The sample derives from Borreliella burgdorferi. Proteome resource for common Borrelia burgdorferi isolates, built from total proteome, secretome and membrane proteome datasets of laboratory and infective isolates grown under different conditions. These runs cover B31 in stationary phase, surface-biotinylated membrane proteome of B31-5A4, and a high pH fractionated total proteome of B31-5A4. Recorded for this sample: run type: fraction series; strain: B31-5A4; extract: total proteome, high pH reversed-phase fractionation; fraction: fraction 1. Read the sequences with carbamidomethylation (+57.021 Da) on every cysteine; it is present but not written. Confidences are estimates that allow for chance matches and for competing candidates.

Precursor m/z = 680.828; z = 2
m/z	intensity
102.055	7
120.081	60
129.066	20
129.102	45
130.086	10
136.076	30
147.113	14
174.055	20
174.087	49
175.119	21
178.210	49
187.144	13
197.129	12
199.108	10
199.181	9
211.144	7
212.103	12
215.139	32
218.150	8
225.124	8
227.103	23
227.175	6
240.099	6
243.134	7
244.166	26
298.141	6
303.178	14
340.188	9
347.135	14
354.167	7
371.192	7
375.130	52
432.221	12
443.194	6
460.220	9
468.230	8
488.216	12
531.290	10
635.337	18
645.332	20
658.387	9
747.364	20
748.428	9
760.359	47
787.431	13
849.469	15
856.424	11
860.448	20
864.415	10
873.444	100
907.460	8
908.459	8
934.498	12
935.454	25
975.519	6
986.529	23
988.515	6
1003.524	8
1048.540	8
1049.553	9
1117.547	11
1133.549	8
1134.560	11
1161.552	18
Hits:
1. [Acetyl]-NAM[Oxidation]LLY[Phospho]IEKK [0.99]
Modified residues: acetylation on the N-terminus, oxidation on M3 and phosphorylation on Y6; Molecular formula: C58H98N13O20PS; Calculated monoisotopic mass: 1359.6509 Da; Intensity explained: 37%; Precursor neutral mass: 1359.641 Da; Stretches of unproven order: N1-A2, Y6-K9
Peak annotations: 102.055: Imm-E, 129.066: a1, 129.102: y1-H2O, 130.086: y1-NH3, 136.076: Imm-Y, 147.113: y1, 347.135: a3, 375.130: b3, 460.220: a4, 488.216: b4, 760.359: y5, 856.424: y6-NH3, 873.444: y6, 986.529: y7, 1133.549: y8, 1134.560: y8+i